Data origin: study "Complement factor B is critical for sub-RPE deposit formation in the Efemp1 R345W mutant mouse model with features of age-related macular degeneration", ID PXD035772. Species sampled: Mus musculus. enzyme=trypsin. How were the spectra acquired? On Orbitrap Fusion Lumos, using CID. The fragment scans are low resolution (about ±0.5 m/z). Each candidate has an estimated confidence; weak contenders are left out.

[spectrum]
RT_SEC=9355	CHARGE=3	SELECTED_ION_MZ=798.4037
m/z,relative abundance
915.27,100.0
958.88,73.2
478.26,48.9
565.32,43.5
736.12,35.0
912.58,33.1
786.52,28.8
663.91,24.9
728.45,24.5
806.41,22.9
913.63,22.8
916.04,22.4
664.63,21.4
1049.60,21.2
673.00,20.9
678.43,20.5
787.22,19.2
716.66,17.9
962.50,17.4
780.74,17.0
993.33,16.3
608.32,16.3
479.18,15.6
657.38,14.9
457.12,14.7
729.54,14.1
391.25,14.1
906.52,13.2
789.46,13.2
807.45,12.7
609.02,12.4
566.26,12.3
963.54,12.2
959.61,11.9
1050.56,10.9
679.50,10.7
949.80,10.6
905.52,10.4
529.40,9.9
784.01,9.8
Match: (+229.16)-DLAQAALSDTESGVQLSSSER
Estimated probability: 99%
Intensity explained: 78%; Bond coverage: 13 of 20; Taxon: Mus musculus; Observed mass: 2392.189 Da; Order not fixed by the main ion series: D1-A3, A6-L7, S8-T10, S19-R21
Peak annotations: y3 391.25 | y4 478.26 | y4 iso1 479.18 | b3 529.40 | y5 565.32 | y5 iso1 566.26 | b10 2+ 608.32 | b4 657.38 | b11-H2O 2+ 663.91 | b11 2+ 673.00 | y6 678.43 | y6 iso1 679.50 | b12 2+ 716.66 | b5 728.45 | b5 iso1 729.54 | b13-H2O 2+ 736.12 | y7 806.41 | y7 iso1 807.45 | y8 905.52 | b7 912.58 | b7 iso1 913.63 | b16 2+ 915.27 | b17 2+ 958.88 | y19-H2O 2+ 959.61 | y9 962.50 | y9 iso1 963.54 | y10 1049.60 | y10 iso1 1050.56